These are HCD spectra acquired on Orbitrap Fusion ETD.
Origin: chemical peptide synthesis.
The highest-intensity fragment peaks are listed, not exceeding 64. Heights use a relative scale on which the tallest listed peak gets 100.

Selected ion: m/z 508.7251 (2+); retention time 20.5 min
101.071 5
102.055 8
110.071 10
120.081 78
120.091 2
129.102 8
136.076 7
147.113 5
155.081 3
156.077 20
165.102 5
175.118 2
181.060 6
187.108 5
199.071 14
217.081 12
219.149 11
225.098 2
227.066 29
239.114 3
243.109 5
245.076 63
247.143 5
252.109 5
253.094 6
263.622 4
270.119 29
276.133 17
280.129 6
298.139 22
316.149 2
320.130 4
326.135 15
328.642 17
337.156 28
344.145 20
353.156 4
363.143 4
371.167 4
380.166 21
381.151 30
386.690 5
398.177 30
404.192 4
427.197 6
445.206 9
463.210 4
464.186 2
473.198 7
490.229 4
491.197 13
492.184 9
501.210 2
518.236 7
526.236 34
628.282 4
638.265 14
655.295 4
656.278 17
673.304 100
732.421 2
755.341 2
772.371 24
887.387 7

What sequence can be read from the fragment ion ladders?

Given a precursor m/z of 508.7251 and a charge of 2+, the neutral mass equals 1015.436 Da.

Starting from water plus a proton (19.018), the y series reads from the C-terminus:
y1 156.077: +137.059 = H
y2 270.119: +114.042 = N
y3 398.177: +128.058 = Q
y4 526.236: +128.059 = Q
y5 673.304: +147.068 = F
y6 772.371: +99.067 = V
Final y -> MH+: 244.07 = a gap (could be D + E, or M(+15.99) + P, in either order)

Beginning at a proton (1.007), read the b ions from the N-terminus:
b2 245.076: +244.069 = a gap (could be D + E, or M(+15.99) + P, in either order)
b3 344.145: +99.069 = V

Reading, N- to C-terminus: [244.069]VFQQNH (unresolved stretches are given as masses).

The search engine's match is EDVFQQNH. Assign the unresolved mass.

244.069 = ED (calculated 244.070)
The whole peptide comes to 1015.436 Da, against 1015.436 measured.

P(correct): 0.99
Ions assigned:
immonium Q	101.07
a1	102.06
immonium H	110.07
immonium F	120.08
y1	156.08
a2	217.08
int(VF-28)	219.15
b2-18	227.07
int(QN)	243.11
b2	245.08
int(VF)	247.14
y2-18	252.11
y2-17	253.09
y4^2	263.62
y2	270.12
int(FQ)	276.13
a3	316.15
b3-18	326.14
y5-17^2	328.64
y5^2	337.16
b3	344.15
int(QQN)	371.17
y3-18	380.17
y3-17	381.15
y6^2	386.69
y3	398.18
int(FQQ)	404.19
b4-18	473.20
int(DVFQ)	490.23
int(FQQN)	518.24
y4	526.24
y5-17	656.28
y5	673.30
y6-17	755.34
y6	772.37